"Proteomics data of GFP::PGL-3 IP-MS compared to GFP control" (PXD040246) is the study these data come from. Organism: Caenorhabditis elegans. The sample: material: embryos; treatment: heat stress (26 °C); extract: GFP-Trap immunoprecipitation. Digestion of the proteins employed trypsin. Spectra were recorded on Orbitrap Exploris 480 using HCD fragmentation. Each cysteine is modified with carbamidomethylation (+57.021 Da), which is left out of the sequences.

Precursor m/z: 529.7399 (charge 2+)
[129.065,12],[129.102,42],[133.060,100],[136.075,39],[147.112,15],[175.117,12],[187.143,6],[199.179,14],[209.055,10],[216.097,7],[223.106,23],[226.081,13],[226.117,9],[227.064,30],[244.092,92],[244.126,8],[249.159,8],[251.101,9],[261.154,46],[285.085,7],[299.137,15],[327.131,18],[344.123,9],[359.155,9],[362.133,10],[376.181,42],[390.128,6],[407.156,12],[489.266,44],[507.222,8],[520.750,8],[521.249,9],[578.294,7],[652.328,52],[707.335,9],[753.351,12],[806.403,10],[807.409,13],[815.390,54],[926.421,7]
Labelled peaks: 147.112 is y1 +K, 261.154 is y2 +N, 376.181 is y3 +D, 489.266 is y4 +I, 652.328 is y5 +Y, 815.390 is y6 +Y, 244.092 is b2 +DQ, 407.156 is b3 +Y, 129.102 is y1-H2O, 244.126 is y2-NH3, 359.155 is y3-NH3, 926.421 is y7-NH3, 226.081 is b2-H2O, 227.064 is b2-NH3, 390.128 is b3-NH3, 216.097 is a2, 299.137 is internal YY-CO, 327.131 is internal YY, 136.075 is imm Y
Call: DQYYIDNK
Confidence: 90%
Other contenders: nothing close
Modifications: none
Explained intensity: 64%
Cleavages seen: 6 of 7
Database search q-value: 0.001
Source protein: Structural maintenance of chromosomes protein 3 (smc-3, B2FDA8)
Position in protein: 108-115
Organism: Caenorhabditis elegans
Order not fixed by the main ion series: D1-Q2